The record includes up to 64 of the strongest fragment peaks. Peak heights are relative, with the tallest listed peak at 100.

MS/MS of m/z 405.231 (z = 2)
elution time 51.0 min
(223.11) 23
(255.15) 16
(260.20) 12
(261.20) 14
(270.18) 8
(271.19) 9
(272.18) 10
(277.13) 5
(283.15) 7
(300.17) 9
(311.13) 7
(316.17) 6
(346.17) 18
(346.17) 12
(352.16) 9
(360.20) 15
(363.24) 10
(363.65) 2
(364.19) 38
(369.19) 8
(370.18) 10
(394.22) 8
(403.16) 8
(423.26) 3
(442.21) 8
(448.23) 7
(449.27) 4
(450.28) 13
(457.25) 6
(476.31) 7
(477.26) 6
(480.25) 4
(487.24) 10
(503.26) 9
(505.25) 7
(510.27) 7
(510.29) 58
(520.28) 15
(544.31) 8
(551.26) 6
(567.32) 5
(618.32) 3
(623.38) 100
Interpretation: ANLSYIK via the M+1 peak
P(correct): 60%
Also possible: something else (40%)
Peak labels: {"y2": 260.20, "int. LSY-H2O": 346.17, "y6-H2O(2+)": 360.20, "int. LSY": 364.19, "y3": 423.26, "y4": 510.29, "y5": 623.38}

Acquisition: Organism(s): Flavobacterium johnsoniae. The study asks what the TamA-like lipoprotein TamL does in the Bacteroidota Flavobacterium johnsoniae, using an IPTG-controlled TamL depletion strain. Cells were grown with IPTG (TamL expressed) or without it (TamL depleted), and outer membrane fractions and outer membrane vesicles were compared by label-free proteomics, with lipidomics and pull-downs as further analyses. Conditions of this sample: medium: CYE medium. Proteolysis was carried out with trypsin. MS used: timsTOF Pro.